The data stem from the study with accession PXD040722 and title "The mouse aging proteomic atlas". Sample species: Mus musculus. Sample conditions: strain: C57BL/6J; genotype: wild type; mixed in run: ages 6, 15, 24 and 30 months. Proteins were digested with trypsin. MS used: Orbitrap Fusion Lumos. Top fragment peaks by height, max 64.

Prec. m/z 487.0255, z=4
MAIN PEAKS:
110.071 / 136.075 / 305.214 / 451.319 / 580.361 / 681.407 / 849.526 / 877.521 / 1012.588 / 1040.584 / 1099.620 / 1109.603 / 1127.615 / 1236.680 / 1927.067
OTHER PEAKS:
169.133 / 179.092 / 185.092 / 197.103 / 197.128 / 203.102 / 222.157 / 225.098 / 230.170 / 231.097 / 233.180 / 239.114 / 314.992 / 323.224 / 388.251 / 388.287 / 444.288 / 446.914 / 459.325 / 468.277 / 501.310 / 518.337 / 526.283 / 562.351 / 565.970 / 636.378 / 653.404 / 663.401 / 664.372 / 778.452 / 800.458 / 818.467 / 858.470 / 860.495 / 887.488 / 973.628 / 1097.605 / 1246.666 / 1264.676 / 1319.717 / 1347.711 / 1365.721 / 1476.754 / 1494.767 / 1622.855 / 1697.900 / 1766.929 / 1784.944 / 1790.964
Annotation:
  451.32 y1 +K[TMTpro]
  580.36 y2 +E
  818.47 y4 +HT
  518.34 b2 +[TMTpro]-RG
  778.45 b4 +YP
  877.52 b5 +V
  1040.58 b6 +Y
  1127.62 b7 +S
  1264.68 b8 +H
  1365.72 b9 +T
  1494.77 b10 +E
  562.35 y2-18
  663.40 y3-18
  800.46 y4-18
  887.49 y5-18
  501.31 b2-17
  664.37 b3-17
  860.50 b5-17
  1109.60 b7-18
  1246.67 b8-18
  1347.71 b9-18
  1476.75 b10-18
  653.40 a3
  849.53 a5
  1012.59 a6
  1099.62 a7
  1236.68 a8
  169.13 internal-PV-28
  197.10 internal-SH-28
  197.13 internal-PV
  203.10 internal-TE-28
  225.10 internal-SH
  231.10 internal-TE
  239.11 internal-HT
  110.07 imm. H
  136.08 imm. Y
  305.21 whole tag
Leading candidate: [TMTpro]-RGYPVYSHTEK[TMTpro] (high, 98%)
Monoisotopic mass: 1944.0714 Da
Intensity explained: 78%
Bonds covered: 8 of 10
From protein: Glycine N-acyltransferase (Glyat, Q91XE0)
Taxon: Mus musculus
Stretches of unproven order: R1-G2, Y3-P4